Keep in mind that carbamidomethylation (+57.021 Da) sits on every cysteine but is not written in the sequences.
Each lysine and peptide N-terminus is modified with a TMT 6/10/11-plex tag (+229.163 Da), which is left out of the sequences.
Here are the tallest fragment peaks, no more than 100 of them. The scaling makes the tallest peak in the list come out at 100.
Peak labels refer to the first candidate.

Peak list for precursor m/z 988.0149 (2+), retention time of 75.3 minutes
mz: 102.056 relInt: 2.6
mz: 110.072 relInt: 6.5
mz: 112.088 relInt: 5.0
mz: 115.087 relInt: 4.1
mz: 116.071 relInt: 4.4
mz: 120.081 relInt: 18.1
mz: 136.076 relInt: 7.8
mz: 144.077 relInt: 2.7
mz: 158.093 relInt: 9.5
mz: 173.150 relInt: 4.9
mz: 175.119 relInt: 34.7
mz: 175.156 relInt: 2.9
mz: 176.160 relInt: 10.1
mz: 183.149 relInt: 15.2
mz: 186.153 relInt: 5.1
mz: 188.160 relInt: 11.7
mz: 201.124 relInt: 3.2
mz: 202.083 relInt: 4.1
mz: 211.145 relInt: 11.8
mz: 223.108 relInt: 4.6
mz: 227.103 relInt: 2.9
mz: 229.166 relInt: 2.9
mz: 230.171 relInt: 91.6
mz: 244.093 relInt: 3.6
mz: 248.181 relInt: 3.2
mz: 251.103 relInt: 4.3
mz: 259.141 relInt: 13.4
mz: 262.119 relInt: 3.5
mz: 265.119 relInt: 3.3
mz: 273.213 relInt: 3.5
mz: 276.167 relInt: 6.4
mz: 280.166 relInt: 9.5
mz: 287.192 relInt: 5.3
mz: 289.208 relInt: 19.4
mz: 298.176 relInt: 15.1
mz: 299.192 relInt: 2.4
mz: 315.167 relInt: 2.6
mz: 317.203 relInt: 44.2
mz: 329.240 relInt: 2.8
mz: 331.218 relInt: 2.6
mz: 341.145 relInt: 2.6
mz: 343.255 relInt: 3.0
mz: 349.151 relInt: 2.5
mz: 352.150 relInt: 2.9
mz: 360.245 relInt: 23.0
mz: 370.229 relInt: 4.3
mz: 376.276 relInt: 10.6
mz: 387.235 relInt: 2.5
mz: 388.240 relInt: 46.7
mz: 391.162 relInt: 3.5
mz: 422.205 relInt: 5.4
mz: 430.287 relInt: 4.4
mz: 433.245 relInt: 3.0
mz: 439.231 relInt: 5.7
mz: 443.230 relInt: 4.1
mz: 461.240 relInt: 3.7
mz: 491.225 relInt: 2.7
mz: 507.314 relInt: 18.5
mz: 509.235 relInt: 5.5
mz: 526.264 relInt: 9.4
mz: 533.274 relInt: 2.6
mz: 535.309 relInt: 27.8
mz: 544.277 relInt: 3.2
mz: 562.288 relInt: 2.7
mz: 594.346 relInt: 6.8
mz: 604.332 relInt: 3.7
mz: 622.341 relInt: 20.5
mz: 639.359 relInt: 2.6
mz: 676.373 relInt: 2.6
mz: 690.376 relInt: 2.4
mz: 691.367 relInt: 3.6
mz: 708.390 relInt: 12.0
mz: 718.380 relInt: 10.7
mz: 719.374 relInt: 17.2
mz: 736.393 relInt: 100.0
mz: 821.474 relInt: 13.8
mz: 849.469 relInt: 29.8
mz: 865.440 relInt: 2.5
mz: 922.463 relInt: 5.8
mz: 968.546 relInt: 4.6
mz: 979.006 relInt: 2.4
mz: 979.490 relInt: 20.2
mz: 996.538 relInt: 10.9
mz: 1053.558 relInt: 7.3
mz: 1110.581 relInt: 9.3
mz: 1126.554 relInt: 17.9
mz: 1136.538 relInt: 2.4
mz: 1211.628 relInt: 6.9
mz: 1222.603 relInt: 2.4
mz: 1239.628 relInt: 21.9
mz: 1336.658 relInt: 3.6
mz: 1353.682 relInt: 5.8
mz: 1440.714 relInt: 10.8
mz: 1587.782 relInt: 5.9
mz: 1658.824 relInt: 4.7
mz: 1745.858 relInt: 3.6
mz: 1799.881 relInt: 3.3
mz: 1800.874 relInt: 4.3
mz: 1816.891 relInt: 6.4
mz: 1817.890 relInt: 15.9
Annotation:
102.056 immonium E
112.088 immonium R-NH3
120.081 immonium F
136.076 immonium Y
158.093 y1-NH3
175.119 y1
183.149 internal PL-CO
201.124 internal LS
202.083 internal SN
211.145 internal PL
223.108 internal SY-CO
227.103 internal EP
230.171 tag ion
244.093 internal GGE
251.103 internal SY
259.141 y2-NH3
262.119 internal FGG
265.119 internal YT
276.167 y2
280.166 internal PLS-H2O
289.208 a1
298.176 internal PLS
315.167 internal SNL
317.203 b1
341.145 internal GGEP
349.151 internal FSN
352.150 internal SYT
360.245 a2
370.229 b2-H2O
388.240 b2
391.162 internal FGGE
422.205 y3-NH3
439.231 y3
461.240 internal PLSY
507.314 a3
509.235 y4-NH3
526.264 y4
535.309 b3
562.288 internal PLSYT
594.346 a4
604.332 b4-H2O
622.341 b4
718.380 b5-H2O
719.374 y6-NH3
821.474 a6
849.469 b6
865.440 y7
922.463 y8
968.546 a7
979.006 prec-H2O++
979.490 y9
996.538 b7
1053.558 b8
1110.581 b9
1126.554 y10
1211.628 a10
1222.603 b10-NH3
1239.628 b10
1353.682 y12
1440.714 y13
1587.782 y14
1658.824 y15
ID: SAFSNLFGGEPLSYTR - very high, 99%
PTMs: only the fixed ones
Mass error: +5.2 ppm
Matched intensity: 73%
Bond coverage: 13 of 15
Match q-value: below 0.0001
Protein match: Transferrin receptor protein 1 (Tfrc, Q62351)
Residues: 7-22
Neutral mass: 1974.015 Da

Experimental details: The sample under study is from Mus musculus. Sample details: material: skeletal muscle. enzyme=trypsin. Recorded on Q Exactive HF.